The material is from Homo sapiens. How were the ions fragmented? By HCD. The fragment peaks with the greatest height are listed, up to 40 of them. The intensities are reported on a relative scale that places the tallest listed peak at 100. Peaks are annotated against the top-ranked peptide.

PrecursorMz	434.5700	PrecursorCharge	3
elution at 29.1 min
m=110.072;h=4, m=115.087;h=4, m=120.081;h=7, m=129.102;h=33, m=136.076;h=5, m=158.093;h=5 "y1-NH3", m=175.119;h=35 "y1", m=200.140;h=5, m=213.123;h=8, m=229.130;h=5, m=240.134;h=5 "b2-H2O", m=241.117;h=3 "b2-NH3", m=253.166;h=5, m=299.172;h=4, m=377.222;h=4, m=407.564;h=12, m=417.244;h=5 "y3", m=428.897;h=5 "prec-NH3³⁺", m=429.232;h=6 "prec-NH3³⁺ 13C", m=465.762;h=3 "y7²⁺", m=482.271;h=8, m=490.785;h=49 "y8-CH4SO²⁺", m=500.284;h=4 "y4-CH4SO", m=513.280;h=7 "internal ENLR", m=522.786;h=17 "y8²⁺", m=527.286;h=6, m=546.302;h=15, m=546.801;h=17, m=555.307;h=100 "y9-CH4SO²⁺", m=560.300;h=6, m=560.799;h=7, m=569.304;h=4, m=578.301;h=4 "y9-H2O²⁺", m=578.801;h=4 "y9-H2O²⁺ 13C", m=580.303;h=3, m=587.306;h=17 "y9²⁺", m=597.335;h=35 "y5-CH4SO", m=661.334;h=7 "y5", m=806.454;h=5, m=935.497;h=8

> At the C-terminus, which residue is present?
That is arginine (R).

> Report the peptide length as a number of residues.
Number of residues: 10.

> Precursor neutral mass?
From (m/z − 1.00728) × 3 we get 1300.688 Da.

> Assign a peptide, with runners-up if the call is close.
KENLRPM[Oxidation]IER - secure

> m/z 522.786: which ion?
The ion observed at m/z 522.786 is y8²⁺. It represents the last 8 residues (NLRPMIER), charge 2+.

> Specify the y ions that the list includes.
y1, y3, y5, y7, y8 and y9.

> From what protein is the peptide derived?
Dedicator of cytokinesis protein 8 (DOCK8, Q8NF50), residues 2054 to 2063.

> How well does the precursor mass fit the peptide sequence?
The mass error is -3.1 ppm, as the calculated m/z is 434.5713.